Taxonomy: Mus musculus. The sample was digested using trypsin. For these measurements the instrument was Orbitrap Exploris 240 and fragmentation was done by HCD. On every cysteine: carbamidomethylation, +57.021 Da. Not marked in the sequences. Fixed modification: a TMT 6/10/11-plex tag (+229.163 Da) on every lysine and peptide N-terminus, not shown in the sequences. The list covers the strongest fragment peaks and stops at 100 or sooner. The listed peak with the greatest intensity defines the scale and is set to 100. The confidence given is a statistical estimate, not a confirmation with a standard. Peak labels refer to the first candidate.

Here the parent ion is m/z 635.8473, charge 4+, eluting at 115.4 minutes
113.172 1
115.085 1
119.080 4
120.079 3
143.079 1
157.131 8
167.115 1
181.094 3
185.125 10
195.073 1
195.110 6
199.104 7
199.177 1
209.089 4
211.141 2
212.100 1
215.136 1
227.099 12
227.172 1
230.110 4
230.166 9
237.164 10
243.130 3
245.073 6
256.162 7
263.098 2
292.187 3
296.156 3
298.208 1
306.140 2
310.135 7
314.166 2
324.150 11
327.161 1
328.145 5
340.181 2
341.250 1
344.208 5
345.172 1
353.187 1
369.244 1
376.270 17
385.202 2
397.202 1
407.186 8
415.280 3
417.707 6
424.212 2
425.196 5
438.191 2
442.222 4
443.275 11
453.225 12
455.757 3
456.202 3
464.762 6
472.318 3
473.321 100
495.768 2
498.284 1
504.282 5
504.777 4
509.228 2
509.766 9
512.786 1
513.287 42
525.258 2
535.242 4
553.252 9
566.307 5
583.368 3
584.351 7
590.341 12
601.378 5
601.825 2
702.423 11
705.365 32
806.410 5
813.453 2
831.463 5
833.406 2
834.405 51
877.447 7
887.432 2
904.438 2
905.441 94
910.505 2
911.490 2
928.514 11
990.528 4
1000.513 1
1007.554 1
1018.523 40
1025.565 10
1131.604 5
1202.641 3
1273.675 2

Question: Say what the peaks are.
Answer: 376.27 [y1] | 473.32 [y2] | 237.16 [y2 2+] | 601.38 [y3] | 702.42 [y4] | 831.46 [y5] | 928.51 [y6] | 464.76 [y6 2+] | 1025.57 [y7] | 513.29 [y7 2+] | 344.21 [b1] | 443.28 [b2] | 590.34 [b3] | 705.37 [b4] | 834.41 [b5] | 905.44 [b6] | 1018.52 [b7] | 1131.60 [b8] | 1202.64 [b9] | 1273.68 [b10] | 583.37 [y3-H2O] | 584.35 [y3-NH3] | 813.45 [y5-H2O] | 910.51 [y6-H2O] | 911.49 [y6-NH3] | 455.76 [y6-H2O 2+] | 1007.55 [y7-H2O] | 504.28 [y7-H2O 2+] | 504.78 [y7-NH3 2+] | 887.43 [b6-H2O] | 1000.51 [b7-H2O] | 415.28 [a2] | 806.41 [a5] | 877.45 [a6] | 990.53 [a7] | 115.09 [AA-CO internal] | 143.08 [AA internal] | 157.13 [AI-CO internal] | 167.12 [PP-CO internal] | 185.13 [AI internal] | 195.11 [PP internal] | 199.10 [EP-CO internal] | 199.18 [IL-CO internal] | 209.09 [EP-H2O internal] | 212.10 [TQ-H2O internal] | 215.14 [LE-CO internal] | 227.10 [EP internal] | 227.17 [IL internal] | 230.11 [TQ internal] | 243.13 [LE internal] | 245.07 [DE internal] | 256.16 [LAA internal] | 263.10 [FD internal] | 296.16 [EAI-H2O internal] | 298.21 [AIL internal] | 306.14 [EPP-H2O internal] | 310.14 [PET-H2O internal] | 314.17 [EAI internal] | 324.15 [EPP internal] | 327.16 [TQP internal] | 328.15 [PET internal] | 340.18 [LEP internal] | 369.24 [AILA internal] | 385.20 [AALE internal] | 425.20 [PPET internal] | 456.20 [PETQ internal] | 553.25 [PPETQ internal] | 120.08 [immonium F] | 230.17 [cleaved tag]

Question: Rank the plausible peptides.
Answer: NVFDEAILAALEPPETQPK, probability 99%

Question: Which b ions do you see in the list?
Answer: b1, b2, b3, b4, b5, b6, b7, b8, b9 and b10.